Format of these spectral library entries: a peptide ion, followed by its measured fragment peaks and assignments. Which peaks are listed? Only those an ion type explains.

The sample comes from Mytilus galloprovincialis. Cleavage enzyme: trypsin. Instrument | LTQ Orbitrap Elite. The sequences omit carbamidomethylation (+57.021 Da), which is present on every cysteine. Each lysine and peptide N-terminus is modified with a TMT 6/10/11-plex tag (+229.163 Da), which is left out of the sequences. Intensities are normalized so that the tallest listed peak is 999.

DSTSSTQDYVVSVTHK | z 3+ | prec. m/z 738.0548
110.071 102 imm H
136.076 291 imm Y
230.170 244 tag ion
244.091 46 int QD
345.140 40 int TQD
376.275 225 y1
513.334 196 y2
533.276 51 b3
602.295 33 b4-18
614.382 340 y3
620.307 186 b4
689.324 142 b5-18
707.340 272 b5
713.449 72 y4
790.376 47 b6-18
800.483 276 y5
808.389 137 b6
899.553 281 y6
936.442 55 b7
1034.455 59 b8-17
1051.472 999 b8
1214.533 215 b9
Assignment confidence: 99%

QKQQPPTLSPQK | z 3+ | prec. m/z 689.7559
230.170 558 tag ion
296.161 75 int PPT
358.230 95 b1
376.277 232 y1
496.278 175 int PPTLS
504.336 147 y2
601.388 999 y3
801.503 94 y5
843.546 334 b3
943.611 434 a4
971.603 461 b4
999.607 500 y7
1096.650 533 y8
Assignment confidence: 99%

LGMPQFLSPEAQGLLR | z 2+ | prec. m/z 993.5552
120.081 76 imm F
175.119 188 y1
198.125 35 int PQ-28
199.108 38 int PE-28
226.119 149 int PQ
227.103 61 int PE
230.170 586 tag ion
271.177 38 y2-17
315.259 167 a1
343.254 147 b1
372.282 33 a2
373.188 56 int PQF
400.276 456 b2
458.310 42 y4
486.274 35 int PQFL
503.322 363 a3
531.316 366 b3
573.306 55 int PQFLS
657.406 207 y6
728.434 44 a5
756.428 200 b5
866.466 64 y8-17
875.500 83 a6
883.502 231 y8
903.491 115 b6
970.533 210 y9
1016.575 38 b7
1083.619 154 y10
1103.608 135 b8
1230.692 209 y11
1358.736 140 y12
1438.756 56 y13-17
1455.795 999 y13
1643.857 465 y15
Assignment confidence: 99%

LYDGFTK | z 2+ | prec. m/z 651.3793
120.081 67 imm F
136.076 91 imm Y
230.171 999 tag ion
315.260 241 a1
343.255 302 b1
376.277 207 y1
477.324 135 y2
506.319 135 b2
621.346 437 b3
624.394 63 y3
678.370 83 b4
681.415 440 y4
796.442 294 y5
825.438 114 b5
898.486 28 a6
926.483 75 b6
959.507 326 y6
Assignment confidence: 99%

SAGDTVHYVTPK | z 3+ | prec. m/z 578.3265
110.071 999 imm H
136.075 118 imm Y
230.170 604 tag ion
301.130 51 int HY
376.275 327 y1
473.328 564 y2
556.367 49 y3-18
560.287 367 b4
574.376 199 y3
633.341 96 a5
643.325 63 b5-18
661.335 562 b5
673.442 94 y4
732.407 204 a6
742.393 58 b6-18
760.403 651 b6
836.508 162 y5
Assignment confidence: 99%

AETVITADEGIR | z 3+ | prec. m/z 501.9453
175.119 380 y1
430.250 507 b2
474.269 436 y4
531.300 999 b3
602.375 234 a4
630.367 697 b4
660.332 286 y6
743.452 552 b5
Assignment confidence: 99%